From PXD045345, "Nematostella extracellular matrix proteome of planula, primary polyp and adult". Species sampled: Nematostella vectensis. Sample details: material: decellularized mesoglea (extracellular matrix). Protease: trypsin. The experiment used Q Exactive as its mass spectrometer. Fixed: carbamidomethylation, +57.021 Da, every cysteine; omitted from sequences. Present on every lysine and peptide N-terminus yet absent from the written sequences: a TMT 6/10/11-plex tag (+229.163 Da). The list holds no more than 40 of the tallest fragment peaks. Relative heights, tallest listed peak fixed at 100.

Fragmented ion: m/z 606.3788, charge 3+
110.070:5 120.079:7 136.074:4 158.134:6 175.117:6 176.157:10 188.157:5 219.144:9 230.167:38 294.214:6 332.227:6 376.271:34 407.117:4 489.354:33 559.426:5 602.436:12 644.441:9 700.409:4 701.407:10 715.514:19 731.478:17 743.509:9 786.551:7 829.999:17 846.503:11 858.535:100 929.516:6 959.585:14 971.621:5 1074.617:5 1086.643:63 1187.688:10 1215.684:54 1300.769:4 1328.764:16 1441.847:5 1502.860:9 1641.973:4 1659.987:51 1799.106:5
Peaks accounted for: y1+ (376.27); y2+ (489.35); y3+ (602.44); y4+ (731.48); y5+ (846.50); y6+ (959.59); y7+ (1074.62); b1++ (294.21); b2+ (644.44); b3+ (743.51); b4+ (858.54); b5+ (971.62); b6+ (1086.64); b7+ (1215.68); b8+ (1328.76); b9+ (1441.85); a1+ (559.43); a3+ (715.51); a7+ (1187.69); a8+ (1300.77); cleaved tag (230.17)
Best hit: KGVDIDEILK
Confidence: 0.99
Molecular formula: C74[13C]12H148N15[15N]3O23 | Explained intensity: 73% | Bonds covered: 9 of 9